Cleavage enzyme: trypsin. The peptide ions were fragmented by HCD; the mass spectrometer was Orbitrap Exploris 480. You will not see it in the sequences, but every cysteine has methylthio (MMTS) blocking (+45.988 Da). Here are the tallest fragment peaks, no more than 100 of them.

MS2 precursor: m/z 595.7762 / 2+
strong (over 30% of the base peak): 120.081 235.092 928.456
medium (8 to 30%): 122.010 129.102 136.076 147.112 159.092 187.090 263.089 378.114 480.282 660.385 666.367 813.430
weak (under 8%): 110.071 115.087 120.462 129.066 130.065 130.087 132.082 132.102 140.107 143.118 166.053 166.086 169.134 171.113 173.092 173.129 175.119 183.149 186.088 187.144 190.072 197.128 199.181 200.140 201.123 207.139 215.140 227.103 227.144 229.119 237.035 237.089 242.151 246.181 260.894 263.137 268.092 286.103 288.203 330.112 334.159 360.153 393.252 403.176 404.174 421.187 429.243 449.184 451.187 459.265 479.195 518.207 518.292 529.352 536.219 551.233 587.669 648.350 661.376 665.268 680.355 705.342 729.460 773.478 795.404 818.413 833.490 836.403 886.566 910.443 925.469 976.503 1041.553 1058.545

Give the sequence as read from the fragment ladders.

The precursor's neutral mass is 1189.538 Da, given m/z 595.7762 and charge 2+.

y series read C-terminus first; origin at water plus a proton (19.018):
y1 147.112: +128.094 = K
y2 246.181: +99.069 = V
y3 393.252: +147.071 = F
y4 480.282: +87.030 = S
y5 666.367: +186.085 = W
y6 813.430: +147.063 = F
y7 928.456: +115.026 = D
y8 1041.553: +113.097 = L/I
Step from the final y ion to the whole peptide (MH+): 148.99 = C(+45.99)

b series, reading in from the N-terminus, initial value a proton (1.007):
b2 263.089: +262.082 = a gap consistent with C(+45.99) + L/I, or D + F, or D + M(+15.99), or M + M
b3 378.114: +115.025 = D

It matches CLDFWSFVK, which is 1189.530 Da by calculation. Telling L from I takes more than these masses.

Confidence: 0.99
Marked peaks: immonium F 120.08 | a1 122.01 | y1-H2O 129.10 | y1-NH3 130.09 | y1 147.11 | immonium W 159.09 | internal LD-CO 201.12 | internal LD 229.12 | a2 235.09 | y2 246.18 | b2 263.09 | b3 378.11 | y3 393.25 | internal FWS-H2O 403.18 | internal FWS 421.19 | internal DFW 449.18 | y4 480.28 | y5-H2O 648.35 | y5 666.37 | y6-H2O 795.40 | y6 813.43 | y7-H2O 910.44 | y7 928.46 | y8 1041.55